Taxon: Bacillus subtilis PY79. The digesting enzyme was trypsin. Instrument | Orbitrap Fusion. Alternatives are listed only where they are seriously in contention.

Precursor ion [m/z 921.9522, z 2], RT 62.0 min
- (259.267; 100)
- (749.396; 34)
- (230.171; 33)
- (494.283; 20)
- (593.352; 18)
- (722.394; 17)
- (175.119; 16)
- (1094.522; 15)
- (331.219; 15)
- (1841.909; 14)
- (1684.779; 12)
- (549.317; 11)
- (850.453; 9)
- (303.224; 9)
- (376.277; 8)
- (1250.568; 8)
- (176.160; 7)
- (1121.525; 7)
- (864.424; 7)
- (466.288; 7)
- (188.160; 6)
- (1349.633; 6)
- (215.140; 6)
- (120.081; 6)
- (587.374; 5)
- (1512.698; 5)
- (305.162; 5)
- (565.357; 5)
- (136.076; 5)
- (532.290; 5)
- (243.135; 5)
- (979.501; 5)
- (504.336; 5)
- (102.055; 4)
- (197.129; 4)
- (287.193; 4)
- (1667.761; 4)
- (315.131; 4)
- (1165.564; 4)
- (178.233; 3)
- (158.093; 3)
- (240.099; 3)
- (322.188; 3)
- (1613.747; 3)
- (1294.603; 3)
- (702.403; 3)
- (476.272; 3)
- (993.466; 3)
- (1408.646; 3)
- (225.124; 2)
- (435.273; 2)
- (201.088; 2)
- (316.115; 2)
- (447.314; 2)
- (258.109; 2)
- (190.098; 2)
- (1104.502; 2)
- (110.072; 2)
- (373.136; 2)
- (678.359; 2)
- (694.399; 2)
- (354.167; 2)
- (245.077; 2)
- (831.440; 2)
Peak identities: 102.06 E immonium, 120.08 F immonium, 136.08 Y immonium, 158.09 y(1)-17, 175.12 y(1), 201.09 int AE, 230.17 cleaved tag, 240.10 int EQ-18, 245.08 int ED, 258.11 int EQ, 303.22 a(1), 305.16 y(2)-17, 315.13 int AEN, 316.12 int EDA, 322.19 y(2), 331.22 b(1), 373.14 int QED, 435.27 y(3), 466.29 a(2), 476.27 b(2)-18, 494.28 b(2), 532.29 y(4)-17, 549.32 y(4), 565.36 a(3), 593.35 b(3), 678.36 y(5), 694.40 a(4), 722.39 b(4), 749.40 y(6), 850.45 b(5), 864.42 y(7), 979.50 b(6), 993.47 y(8), 1094.52 b(7), 1104.50 y(9)-17, 1121.53 y(9), 1165.56 b(8), 1250.57 y(10), 1294.60 b(9), 1349.63 y(11), 1408.65 b(10), 1512.70 y(12)
Call: [+229.1629]-TYVEQEDAENLFR - 0.99
Modifications: a TMT 6/10/11-plex tag on the N-terminus
Elemental formula: C78[13C]4H124N19[15N]O28
Calculated mass: 1841.8998 Da
Error: -5.4 ppm
Intensity explained: 61%
Protein match: Prephenate dehydrogenase (tyrA, P20692)
Location: 263-275
Precursor neutral mass: 1841.890 Da